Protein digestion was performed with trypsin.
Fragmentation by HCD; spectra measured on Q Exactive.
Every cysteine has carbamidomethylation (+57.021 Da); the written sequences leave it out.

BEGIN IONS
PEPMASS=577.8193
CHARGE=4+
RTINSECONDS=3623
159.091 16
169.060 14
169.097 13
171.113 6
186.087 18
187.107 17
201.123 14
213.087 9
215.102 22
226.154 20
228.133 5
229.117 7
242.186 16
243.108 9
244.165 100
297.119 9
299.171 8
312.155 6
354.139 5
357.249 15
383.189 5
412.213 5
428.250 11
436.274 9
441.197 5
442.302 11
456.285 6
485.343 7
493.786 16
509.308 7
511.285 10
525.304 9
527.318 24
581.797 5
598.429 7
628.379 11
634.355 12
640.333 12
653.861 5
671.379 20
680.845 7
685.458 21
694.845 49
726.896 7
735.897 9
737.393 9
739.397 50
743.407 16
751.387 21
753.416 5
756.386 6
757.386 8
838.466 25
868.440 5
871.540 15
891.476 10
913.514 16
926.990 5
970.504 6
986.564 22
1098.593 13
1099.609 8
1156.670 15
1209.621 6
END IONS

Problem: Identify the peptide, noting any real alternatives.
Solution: VDIKAPDVEGQGLDWSLKIPK
Confidence in the match: 0.99

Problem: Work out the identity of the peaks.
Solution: 159.091 immonium W; 169.097 internal AP; 171.113 internal GL; 186.087 internal GQ; 187.107 a2; 201.123 internal SL; 213.087 internal PD; 215.102 b2; 226.154 y2-H2O; 229.117 internal DI; 242.186 internal IK; 243.108 internal GQG; 244.165 y2; 299.171 internal QGL; 312.155 internal PDV; 357.249 y3; 383.189 internal APDV; 428.250 internal DIKA; 436.274 y7++; 441.197 internal PDVE; 442.302 internal SLKI; 456.285 b4; 485.343 y4; 493.786 y8++; 509.308 b5-H2O; 527.318 b5; 598.429 y5; 634.355 y11-NH3++; 671.379 y12++; 685.458 y6; 726.896 y13-H2O++; 735.897 y13++; 739.397 b7; 838.466 b8; 871.540 y7; 891.476 y16++; 926.990 y17++; 986.564 y8; 1156.670 y10

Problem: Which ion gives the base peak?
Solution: m/z 244.165 = y2; the last 2 residues (PK), charge 1+.

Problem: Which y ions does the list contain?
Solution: y2, y3, y4, y5, y6, y7, y8, y10, y12, y13, y16 and y17.

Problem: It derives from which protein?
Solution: Neuroblast differentiation-associated protein AHNAK (AHNAK, Q09666), residues 1108 to 1128.